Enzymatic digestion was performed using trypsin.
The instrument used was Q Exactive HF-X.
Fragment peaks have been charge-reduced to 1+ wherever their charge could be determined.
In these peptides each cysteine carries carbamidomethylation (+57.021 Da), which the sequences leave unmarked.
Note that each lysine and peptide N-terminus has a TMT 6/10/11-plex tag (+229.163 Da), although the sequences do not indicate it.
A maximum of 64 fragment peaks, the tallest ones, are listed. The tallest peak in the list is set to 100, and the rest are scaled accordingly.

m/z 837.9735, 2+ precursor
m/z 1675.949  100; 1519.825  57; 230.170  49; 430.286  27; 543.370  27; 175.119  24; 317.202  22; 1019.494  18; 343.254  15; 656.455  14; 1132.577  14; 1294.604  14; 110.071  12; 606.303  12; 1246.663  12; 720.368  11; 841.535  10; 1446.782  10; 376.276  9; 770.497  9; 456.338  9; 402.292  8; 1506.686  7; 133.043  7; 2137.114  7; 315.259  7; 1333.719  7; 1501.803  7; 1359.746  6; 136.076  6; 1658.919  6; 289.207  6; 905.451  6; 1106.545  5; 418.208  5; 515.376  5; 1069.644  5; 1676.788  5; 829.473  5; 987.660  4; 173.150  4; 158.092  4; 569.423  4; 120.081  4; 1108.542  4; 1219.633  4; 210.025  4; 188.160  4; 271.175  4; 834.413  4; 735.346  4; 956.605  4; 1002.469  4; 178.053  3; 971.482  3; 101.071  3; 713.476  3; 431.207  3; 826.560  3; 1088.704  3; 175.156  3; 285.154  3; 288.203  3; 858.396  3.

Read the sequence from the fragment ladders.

Precursor m/z 837.9735, charge 2+, neutral mass 1673.932 Da.

The y series is read from the C-terminus and starts from water plus a proton (19.018):
y1 175.119: +156.101 = R
y2 288.203: +113.084 = L/I
y? 606.303: +318.100 = an open gap
y? 735.346: +129.043 = E
y? 834.413: +99.067 = V
y? 905.451: +71.038 = A
y? 1019.494: +114.043 = N
y? 1132.577: +113.083 = L/I
Delta (MH+ - last y): 542.36 = an open gap

The b series is read from the N-terminus and starts from a proton (1.007):
b1 317.202: +316.195 = S with the terminal +229.16
b2 430.286: +113.084 = L/I
b3 543.370: +113.084 = L/I
b4 656.455: +113.085 = L/I
b5 770.497: +114.042 = N
b6 841.535: +71.038 = A
b8 1069.644: +228.109 = a gap that fits D + L/I, or E + V, or M + P (order open)

What the steps support is SLLLNAVE[318.100]LR; they leave the rest open. Mass does not tell L from I, so L stands for either.

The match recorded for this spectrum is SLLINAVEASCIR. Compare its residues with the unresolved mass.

ASC(cam) weighs 318.100, for the gap of 318.100.
Calculated mass 1673.934 Da; observed 1673.932 Da.

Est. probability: 0.99
Marked peaks:
- 133.043: imm. C(cam)
- 158.092: y1-17
- 175.119: y1
- 230.170: cleaved tag
- 271.175: y2-17
- 285.154: internal-NAV
- 288.203: y2
- 289.207: a1
- 317.202: b1
- 402.292: a2
- 430.286: b2
- 431.207: y3-17
- 515.376: a3
- 543.370: b3
- 606.303: y5
- 656.455: b4
- 735.346: y6
- 770.497: b5
- 834.413: y7
- 841.535: b6
- 905.451: y8
- 1002.469: y9-17
- 1019.494: y9
- 1069.644: b8
- 1132.577: y10